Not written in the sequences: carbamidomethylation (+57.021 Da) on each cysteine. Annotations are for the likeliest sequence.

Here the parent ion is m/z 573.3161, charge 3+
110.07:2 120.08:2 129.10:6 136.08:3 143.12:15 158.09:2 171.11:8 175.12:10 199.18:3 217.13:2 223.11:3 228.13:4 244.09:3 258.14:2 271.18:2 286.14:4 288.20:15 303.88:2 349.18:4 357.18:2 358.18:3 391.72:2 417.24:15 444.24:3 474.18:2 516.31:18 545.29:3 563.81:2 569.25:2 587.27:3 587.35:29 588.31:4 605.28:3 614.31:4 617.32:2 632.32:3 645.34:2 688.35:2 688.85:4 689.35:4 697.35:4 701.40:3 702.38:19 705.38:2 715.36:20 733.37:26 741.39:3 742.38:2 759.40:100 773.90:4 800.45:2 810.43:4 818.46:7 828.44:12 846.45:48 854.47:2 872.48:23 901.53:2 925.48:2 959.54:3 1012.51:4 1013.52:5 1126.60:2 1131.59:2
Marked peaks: 143.12: internal IG-28, 158.09: y1-17, 171.11: internal IG, 175.12: y1, 244.09: internal GDA, 271.18: y2-17, 286.14: internal IGD, 288.20: y2, 357.18: internal IGDA, 358.18: b7-18^2, 417.24: y3, 444.24: b4, 516.31: y4, 545.29: b5, 587.35: y5, 614.31: b6-18, 632.32: b6, 702.38: y6, 705.38: a7, 715.36: b7-18, 733.37: b7, 741.39: y7-18, 742.38: y7-17, 759.40: y7, 818.46: a8, 828.44: b8-18, 846.45: b8, 854.47: y8-18, 872.48: y8, 959.54: b9, 1131.59: b11
Proposed sequence: KLSDTSTLIGDAVELR, probability 0.99
Precursor error: +0.4 ppm
Source protein: Titin (TTN, Q8WZ42)
Protein positions: 7483-7498
Protein's organism: Homo sapiens
Order not fixed by the main ion series: K1-D4

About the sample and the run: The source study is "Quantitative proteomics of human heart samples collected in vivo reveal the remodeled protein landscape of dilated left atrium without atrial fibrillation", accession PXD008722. The sample under study is from Homo sapiens. Sample conditions: material: right atrium biopsy; clinical group: mitral valve regurgitation; fraction: 1. Cleavage enzyme: trypsin. Note that the data were acquired on Q Exactive with HCD fragmentation.